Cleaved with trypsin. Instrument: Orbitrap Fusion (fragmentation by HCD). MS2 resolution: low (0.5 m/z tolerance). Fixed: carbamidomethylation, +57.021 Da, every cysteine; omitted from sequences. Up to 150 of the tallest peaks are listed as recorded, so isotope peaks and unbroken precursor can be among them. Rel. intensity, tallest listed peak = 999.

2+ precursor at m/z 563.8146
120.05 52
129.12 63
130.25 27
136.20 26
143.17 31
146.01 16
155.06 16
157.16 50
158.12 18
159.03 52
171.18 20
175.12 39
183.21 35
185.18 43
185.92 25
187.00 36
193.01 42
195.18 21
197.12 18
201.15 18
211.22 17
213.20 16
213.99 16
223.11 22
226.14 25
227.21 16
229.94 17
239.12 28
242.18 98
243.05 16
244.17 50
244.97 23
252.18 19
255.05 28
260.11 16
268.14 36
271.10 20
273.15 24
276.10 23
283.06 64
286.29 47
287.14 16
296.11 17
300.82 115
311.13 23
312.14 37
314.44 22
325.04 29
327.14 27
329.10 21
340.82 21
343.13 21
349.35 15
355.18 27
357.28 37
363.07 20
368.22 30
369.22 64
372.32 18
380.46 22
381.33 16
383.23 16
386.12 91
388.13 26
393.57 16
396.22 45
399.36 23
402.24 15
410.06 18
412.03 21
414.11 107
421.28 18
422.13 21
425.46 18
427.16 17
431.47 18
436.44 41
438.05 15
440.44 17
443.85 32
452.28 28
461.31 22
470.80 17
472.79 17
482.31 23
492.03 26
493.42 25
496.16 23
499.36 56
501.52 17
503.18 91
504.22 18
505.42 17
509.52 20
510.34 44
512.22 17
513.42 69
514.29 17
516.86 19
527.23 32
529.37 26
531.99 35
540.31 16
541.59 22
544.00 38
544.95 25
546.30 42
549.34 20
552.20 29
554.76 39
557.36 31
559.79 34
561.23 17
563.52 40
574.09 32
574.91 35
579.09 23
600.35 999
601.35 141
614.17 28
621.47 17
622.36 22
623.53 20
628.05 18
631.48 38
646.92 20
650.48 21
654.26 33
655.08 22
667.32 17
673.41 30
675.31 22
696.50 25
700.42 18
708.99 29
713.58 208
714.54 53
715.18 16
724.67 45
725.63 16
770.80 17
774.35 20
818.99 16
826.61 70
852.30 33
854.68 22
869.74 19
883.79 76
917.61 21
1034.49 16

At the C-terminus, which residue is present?
Residue: arginine (R).

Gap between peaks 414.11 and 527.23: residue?
It works out to 113.12, which fits leucine or isoleucine (L/I) (residue mass 113.08).

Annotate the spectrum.
| m/z | ion |
|---|---|
| 175.12 | y1 +R |
| 503.18 | y5 |
| 600.35 | y6 +P |
| 300.82 | y6²⁺ |
| 713.58 | y7 +L |
| 826.61 | y8 +L |
| 414.11 | b5 |
| 527.23 | b6 +L |
| 226.14 | b3-H2O |
| 283.06 | b4-H2O |
| 396.22 | b5-H2O |
| 273.15 | a4 |
| 386.12 | a5 |
| 504.22 | y5 iso1 |
| 601.35 | y6 iso1 |
| 714.54 | y7 iso1 |

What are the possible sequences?
GDAGLLPGLASR (almost certain)

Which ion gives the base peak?
The ion at m/z 600.35 is y6, corresponding to the last 6 residues (PGLASR), charge 1+.

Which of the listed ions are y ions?
y1, y5, y6, y7 and y8.

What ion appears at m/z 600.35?
The peak at m/z 600.35 is y6: the last 6 residues (PGLASR), charge 1+.

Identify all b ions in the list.
b5 and b6.